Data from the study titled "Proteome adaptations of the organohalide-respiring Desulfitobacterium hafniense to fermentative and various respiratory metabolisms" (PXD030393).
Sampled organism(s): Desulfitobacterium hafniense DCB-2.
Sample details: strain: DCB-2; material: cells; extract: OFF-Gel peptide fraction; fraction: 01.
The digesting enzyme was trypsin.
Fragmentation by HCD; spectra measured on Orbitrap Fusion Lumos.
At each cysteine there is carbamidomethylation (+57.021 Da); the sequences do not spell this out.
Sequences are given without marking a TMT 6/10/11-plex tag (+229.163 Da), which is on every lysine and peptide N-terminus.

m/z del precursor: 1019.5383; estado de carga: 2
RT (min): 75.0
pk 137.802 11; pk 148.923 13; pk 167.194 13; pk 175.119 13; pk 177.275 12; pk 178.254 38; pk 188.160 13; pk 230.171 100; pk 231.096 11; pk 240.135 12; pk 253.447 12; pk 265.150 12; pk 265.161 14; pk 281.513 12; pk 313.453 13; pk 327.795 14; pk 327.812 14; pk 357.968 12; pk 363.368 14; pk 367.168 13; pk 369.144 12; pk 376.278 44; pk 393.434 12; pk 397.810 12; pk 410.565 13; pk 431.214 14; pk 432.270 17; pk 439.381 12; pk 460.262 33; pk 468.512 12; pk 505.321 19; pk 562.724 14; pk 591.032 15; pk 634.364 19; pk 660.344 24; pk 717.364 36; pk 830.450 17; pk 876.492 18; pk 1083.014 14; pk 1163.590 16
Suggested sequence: TEAEGLSGSTLEEEK (0.99)
Molecular formula: C80[13C]8H146N18[15N]2O34 | Calculated mass: 2037.0519 Da | Mass error: +5.0 ppm | Explained intensity: 46% | Bonds covered: 8 of 14 | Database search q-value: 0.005 | Source protein: ATP-dependent zinc metalloprotease FtsH (ftsH, B8FZD0) | Position in protein: 639-653 | Organism: Desulfitobacterium hafniense | Neutral mass: 2037.062 Da
Marked peaks:
| m/z | ion |
|---|---|
| 230.171 | cleaved tag |
| 376.278 | y1 |
| 717.364 | b5 |
| 460.262 | b2 |
| 660.344 | b4 |
| 505.321 | y2 |
| 634.364 | y3 |
| 876.492 | y5 |
| 432.270 | a2 |
| 830.450 | b6 |
| 431.214 | int(STLE) |